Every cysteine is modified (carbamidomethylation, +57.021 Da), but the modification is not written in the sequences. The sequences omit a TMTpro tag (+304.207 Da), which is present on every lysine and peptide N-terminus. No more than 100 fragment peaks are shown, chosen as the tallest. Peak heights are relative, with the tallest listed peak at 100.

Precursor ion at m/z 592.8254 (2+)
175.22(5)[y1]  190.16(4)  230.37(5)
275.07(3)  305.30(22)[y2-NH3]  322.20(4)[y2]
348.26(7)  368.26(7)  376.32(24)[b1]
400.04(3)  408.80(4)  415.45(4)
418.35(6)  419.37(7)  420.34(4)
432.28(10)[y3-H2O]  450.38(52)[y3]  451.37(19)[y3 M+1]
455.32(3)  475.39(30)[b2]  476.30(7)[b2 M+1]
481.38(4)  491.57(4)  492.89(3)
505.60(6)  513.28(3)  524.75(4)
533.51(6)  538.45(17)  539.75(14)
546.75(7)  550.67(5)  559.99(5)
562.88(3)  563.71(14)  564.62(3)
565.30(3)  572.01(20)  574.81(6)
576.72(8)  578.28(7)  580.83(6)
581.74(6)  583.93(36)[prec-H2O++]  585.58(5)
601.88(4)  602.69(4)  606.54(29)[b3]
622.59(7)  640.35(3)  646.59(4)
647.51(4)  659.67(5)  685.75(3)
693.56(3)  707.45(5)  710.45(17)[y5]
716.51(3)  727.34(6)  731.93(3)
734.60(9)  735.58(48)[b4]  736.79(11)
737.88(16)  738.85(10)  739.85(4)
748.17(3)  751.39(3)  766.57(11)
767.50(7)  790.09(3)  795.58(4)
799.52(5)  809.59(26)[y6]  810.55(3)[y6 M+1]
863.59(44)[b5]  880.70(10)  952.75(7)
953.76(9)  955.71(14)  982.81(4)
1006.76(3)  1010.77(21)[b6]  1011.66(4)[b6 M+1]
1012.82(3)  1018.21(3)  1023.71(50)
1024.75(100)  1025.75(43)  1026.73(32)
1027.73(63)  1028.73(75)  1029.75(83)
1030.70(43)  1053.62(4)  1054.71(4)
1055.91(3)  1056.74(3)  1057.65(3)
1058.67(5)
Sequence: AVMEQFR
Est. probability: 99%
Runners-up: -
Modifications: only the fixed ones
Precursor error: +1.5 ppm
Intensity explained: 30%
Cleavages seen: 6 of 6
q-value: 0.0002
Organism: Homo sapiens

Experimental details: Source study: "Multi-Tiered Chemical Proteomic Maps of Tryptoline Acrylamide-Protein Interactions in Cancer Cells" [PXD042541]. Organism of origin: Homo sapiens. Sample details: strain: Ramos; material: cells. Protease for the digest: trypsin. The experiment used CID for fragmentation. Fragment m/z values are accurate only to about 0.5.